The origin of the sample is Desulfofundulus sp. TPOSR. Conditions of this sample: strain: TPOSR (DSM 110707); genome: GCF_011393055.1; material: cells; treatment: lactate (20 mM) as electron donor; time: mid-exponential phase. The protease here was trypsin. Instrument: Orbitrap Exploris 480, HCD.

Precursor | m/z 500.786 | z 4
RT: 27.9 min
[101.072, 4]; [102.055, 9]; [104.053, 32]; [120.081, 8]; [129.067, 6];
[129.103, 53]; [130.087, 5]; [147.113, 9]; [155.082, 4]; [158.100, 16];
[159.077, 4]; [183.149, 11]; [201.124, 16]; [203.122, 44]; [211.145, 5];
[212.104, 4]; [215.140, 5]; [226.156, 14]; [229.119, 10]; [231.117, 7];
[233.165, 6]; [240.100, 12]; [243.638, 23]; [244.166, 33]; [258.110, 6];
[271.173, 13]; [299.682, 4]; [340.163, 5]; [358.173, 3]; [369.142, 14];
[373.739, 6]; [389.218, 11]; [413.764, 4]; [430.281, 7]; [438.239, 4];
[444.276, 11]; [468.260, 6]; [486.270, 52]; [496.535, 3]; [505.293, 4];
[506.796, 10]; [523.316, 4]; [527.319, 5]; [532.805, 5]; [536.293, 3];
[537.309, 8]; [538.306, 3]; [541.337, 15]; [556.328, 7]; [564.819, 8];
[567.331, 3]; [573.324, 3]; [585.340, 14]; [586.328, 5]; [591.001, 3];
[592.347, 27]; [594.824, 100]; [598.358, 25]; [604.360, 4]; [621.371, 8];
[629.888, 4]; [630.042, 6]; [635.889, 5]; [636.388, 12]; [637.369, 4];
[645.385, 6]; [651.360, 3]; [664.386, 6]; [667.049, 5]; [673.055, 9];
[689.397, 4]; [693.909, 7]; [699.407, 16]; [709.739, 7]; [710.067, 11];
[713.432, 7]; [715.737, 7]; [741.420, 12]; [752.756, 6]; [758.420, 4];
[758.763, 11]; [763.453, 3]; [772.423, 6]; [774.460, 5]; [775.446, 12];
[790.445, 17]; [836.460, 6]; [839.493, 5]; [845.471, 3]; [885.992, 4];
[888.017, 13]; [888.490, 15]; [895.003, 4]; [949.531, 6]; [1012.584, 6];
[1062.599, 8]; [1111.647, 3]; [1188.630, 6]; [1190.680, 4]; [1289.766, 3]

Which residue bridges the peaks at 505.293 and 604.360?
The difference is 99.067, which corresponds to valine (V), residue mass 99.068.

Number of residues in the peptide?
The peptide is 19 residues long.

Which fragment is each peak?
147.113 -> y1; 244.166 -> y2; 444.276 -> y4; 541.337 -> y5; 271.173 -> y5^2+; 598.358 -> y6; 299.682 -> y6^2+; 699.407 -> y7; 505.293 -> b4; 604.360 -> b5; 774.460 -> b7; 537.309 -> b10^2+; 1188.630 -> b11; 594.824 -> b11^2+; 651.360 -> b12^2+; 468.260 -> b13^3+; 586.328 -> b17^3+; 129.103 -> y1-H2O; 130.087 -> y1-NH3; 226.156 -> y2-H2O; 496.535 -> precursor-NH3^4+

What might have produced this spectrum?
RGYKVGILDADITGPSIPK - 99%
Another precursor seems to contribute: MVEQELPKYFKVGEIKVPGGQK/5 at m/z 501.68, with 231.117 -> b2; 389.218 -> y4; 486.270 -> y5; 585.340 -> y6; 713.432 -> y7; 1012.584 -> y10; 1111.647 -> y11